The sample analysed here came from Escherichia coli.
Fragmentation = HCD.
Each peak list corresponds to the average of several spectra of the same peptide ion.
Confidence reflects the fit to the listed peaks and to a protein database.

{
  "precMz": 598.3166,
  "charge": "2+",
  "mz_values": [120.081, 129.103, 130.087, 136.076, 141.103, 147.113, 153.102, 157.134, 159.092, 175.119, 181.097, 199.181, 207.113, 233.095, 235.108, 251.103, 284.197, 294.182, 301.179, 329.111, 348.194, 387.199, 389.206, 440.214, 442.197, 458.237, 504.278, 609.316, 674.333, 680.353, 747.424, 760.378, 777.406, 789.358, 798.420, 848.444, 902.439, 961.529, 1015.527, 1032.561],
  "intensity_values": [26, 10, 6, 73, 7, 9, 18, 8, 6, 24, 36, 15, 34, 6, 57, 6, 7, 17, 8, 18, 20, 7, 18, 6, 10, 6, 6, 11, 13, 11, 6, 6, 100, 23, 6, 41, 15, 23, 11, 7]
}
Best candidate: YAIAPAFTWR (99%)
Calculated mass: 1194.6186 Da
Intensity explained: 63%
Backbone bonds with an ion: 7 of 9
Order not shown by the fragments: F7-W9
Annotation: F immonium = 120.081; Y immonium = 136.076; W immonium = 159.092; y1 = 175.119; a2 = 207.113; b2 = 235.108; b3 = 348.194; int. APAF = 387.199; y6++ = 389.206; y4 = 609.316; y5 = 680.353; y6-NH3 = 760.378; y6 = 777.406; y7 = 848.444; y8 = 961.529; y9 = 1032.561